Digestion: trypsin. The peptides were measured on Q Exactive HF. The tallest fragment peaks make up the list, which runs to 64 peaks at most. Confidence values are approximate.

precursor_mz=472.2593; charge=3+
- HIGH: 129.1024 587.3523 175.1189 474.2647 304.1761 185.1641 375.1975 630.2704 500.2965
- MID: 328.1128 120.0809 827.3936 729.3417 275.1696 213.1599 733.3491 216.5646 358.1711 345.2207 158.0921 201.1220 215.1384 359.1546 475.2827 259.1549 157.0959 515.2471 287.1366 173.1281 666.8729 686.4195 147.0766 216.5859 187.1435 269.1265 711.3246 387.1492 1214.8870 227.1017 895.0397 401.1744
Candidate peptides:
1. KDDGVDVVLVAER: 90%
Modified residues: none | Chemical formula: C60H103N17O22 | Intensity explained: 64% | Backbone bonds with an ion: 9 of 12 | Protein match: Catalase B (catB, Q92405) | Position in protein: 594-606 | Measured neutral mass: 1413.756 Da | Termini: one end was not made by the enzyme
Explained peaks: 129.1024 [internal GV-CO], 157.0959 [internal GV], 158.0921 [y1-NH3], 175.1189 [y1], 185.1641 [internal VL-CO], 213.1599 [internal VL], 227.1017 [b2-NH3], 287.1366 [y2-NH3], 358.1711 [y3-NH3], 359.1546 [b3], 375.1975 [y3], 387.1492 [internal DDGV], 474.2647 [y4], 500.2965 [y9 2+], 515.2471 [b5], 587.3523 [y5], 630.2704 [b6], 686.4195 [y6], 711.3246 [b7-H2O], 729.3417 [b7]